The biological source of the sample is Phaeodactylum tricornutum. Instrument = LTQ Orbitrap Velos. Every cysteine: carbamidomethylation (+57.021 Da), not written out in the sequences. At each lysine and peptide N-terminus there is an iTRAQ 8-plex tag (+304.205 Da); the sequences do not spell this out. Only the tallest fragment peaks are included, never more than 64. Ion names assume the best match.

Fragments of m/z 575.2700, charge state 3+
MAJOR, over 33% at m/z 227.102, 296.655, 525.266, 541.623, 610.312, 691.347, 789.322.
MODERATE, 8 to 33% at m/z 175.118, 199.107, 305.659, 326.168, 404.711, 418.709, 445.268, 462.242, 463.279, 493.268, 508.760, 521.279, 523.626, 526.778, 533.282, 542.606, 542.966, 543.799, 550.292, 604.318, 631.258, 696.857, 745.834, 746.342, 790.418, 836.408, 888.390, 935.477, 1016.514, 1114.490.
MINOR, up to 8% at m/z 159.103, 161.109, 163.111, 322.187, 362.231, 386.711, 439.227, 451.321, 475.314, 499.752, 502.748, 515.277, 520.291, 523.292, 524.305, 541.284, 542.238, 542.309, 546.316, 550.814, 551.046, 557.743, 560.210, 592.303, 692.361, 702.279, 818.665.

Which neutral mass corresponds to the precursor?
The calculation (m/z − 1.00728) × 3 returns 1722.788 Da.

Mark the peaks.
y1 = 175.118, y2 = 322.187, y4 = 560.210, y5 = 631.258, y6 = 702.279, y7 = 789.322, y8 = 888.390, y10 = 1114.490, y10++ = 557.743, b1 = 362.231, b2 = 463.279, b3 = 610.312, b5 = 836.408, b6 = 935.477, y4-H3PO4 = 462.242, y5-H3PO4 = 533.282, y6-H3PO4 = 604.318, y7-H3PO4 = 691.347, y8-H3PO4 = 790.418, y10-H3PO4 = 1016.514, y10-H3PO4++ = 508.760, b2-H2O = 445.268, b3-CH4SO = 546.316, b3-H2O = 592.303, prec-H3PO4+++ = 542.606, int. PE-CO = 199.107, int. PE = 227.102, int. PEV = 326.168, y7-H3PO4 isotope = 692.361

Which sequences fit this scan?
GTM[+15.9949]PEVSAAAS[+79.9663]FR
Probability: 99%

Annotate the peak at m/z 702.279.
The m/z 702.279 peak is y6, meaning the last 6 residues (AAASFR), charge 1+.

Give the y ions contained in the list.
y1, y2, y4, y5, y6, y7, y8 and y10.

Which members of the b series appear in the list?
b1, b2, b3, b5 and b6.

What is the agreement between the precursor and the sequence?
Referenced to the computed m/z of 575.2724, the error is -4.2 ppm.